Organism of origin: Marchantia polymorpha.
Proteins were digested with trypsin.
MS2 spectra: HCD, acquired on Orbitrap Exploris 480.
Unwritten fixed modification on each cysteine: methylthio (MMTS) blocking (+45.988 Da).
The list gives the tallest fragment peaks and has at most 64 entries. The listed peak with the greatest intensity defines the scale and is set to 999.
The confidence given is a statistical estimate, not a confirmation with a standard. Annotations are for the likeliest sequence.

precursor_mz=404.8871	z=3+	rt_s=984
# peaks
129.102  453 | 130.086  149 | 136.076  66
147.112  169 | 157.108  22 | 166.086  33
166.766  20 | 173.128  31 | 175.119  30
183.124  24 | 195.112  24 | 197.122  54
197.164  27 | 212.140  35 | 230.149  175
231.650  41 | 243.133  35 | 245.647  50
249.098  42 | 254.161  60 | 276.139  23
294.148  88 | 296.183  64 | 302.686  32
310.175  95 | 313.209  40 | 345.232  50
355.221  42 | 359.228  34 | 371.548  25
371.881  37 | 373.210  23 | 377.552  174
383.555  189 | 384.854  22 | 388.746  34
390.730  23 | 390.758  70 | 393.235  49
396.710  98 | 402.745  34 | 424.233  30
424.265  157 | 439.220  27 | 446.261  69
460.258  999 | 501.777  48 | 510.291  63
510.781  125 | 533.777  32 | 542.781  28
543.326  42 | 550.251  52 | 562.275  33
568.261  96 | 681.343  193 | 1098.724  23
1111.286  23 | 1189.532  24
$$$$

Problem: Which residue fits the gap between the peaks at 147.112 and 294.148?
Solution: The interval measures 147.036 and matches methionine (M) with oxidation, residue mass 147.035.

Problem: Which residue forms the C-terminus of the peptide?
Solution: K, lysine.

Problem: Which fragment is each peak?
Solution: 147.112 -> y1 | 294.148 -> y2 | 313.209 -> b2 | 157.108 -> b2++ | 254.161 -> b4++ | 302.686 -> b5++ | 359.228 -> b6++ | 402.745 -> b7++ | 460.258 -> b8++ | 533.777 -> b9++ | 129.102 -> y1-H2O | 130.086 -> y1-NH3 | 230.149 -> y2-CH4SO | 276.139 -> y2-H2O | 296.183 -> b2-NH3 | 393.235 -> b3-NH3 | 197.122 -> b3-NH3++ | 245.647 -> b4-NH3++ | 383.555 -> p-CH4SO+++

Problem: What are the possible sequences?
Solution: RRPPPLSDM(ox)K (high, 99%)

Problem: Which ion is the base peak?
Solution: m/z 460.258 is labelled b8++, which refers to the first 8 residues (RRPPPLSD), charge 2+.

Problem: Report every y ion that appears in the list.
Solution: y1 and y2.

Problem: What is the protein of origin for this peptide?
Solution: TOG domain-containing protein (Mp_3g24000, A0AAF6B465), residues 371 to 380 (other genes whose proteins hold it: 1).

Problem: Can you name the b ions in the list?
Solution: b2, b4, b5, b6, b7, b8 and b9.